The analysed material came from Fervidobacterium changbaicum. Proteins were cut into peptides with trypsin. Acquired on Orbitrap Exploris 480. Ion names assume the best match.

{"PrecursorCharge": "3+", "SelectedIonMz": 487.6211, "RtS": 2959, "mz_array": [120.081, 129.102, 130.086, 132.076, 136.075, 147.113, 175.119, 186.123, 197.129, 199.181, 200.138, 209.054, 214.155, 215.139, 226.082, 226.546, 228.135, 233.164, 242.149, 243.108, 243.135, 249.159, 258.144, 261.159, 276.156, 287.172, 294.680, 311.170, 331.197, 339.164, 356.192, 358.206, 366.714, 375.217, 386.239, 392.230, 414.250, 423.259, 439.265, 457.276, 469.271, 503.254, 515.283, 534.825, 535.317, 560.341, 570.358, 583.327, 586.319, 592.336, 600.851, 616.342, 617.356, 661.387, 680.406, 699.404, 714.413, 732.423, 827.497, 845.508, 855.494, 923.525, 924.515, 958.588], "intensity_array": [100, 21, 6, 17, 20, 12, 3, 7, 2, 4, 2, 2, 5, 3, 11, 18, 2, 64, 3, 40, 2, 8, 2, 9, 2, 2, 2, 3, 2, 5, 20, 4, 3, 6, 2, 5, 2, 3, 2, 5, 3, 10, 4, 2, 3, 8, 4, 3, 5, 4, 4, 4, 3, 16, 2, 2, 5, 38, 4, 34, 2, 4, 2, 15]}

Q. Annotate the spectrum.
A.
m/z 120.081: immonium F
m/z 129.102: y1-H2O
m/z 130.086: y1-NH3
m/z 147.113: y1
m/z 186.123: int(GK)
m/z 200.138: int(IN-CO)
m/z 214.155: int(QI-CO)
m/z 228.135: int(IN)
m/z 233.164: a2
m/z 242.149: int(QI)
m/z 243.108: int(NQ)
m/z 258.144: y2-H2O
m/z 261.159: b2
m/z 276.156: y2
m/z 287.172: int(TGK)
m/z 331.197: y6++
m/z 356.192: int(INQ)
m/z 358.206: y7-NH3++
m/z 366.714: y7++
m/z 375.217: y3
m/z 386.239: int(TGKV)
m/z 414.250: y8-H2O++
m/z 423.259: y8++
m/z 503.254: b4
m/z 534.825: y10-H2O++
m/z 535.317: y10-NH3++
m/z 560.341: y5
m/z 592.336: y11-NH3++
m/z 600.851: y11++
m/z 616.342: b5
m/z 661.387: y6
m/z 714.413: y7-H2O
m/z 732.423: y7
m/z 827.497: y8-H2O
m/z 845.508: y8
m/z 958.588: y9

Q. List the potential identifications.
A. FINQIIATGKVEK (secure)

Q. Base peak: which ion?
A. At m/z 120.081 the ion is immonium F, which denotes the immonium ion of phenylalanine.

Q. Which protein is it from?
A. PDZ domain-containing protein (CBS1_03955, A0ABX5QR70), residues 247 to 259.

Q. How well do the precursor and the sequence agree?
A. The mass error is +1.1 ppm, as the calculated m/z is 487.6206.

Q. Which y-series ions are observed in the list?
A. y1, y2, y3, y5, y6, y7, y8, y9 and y11.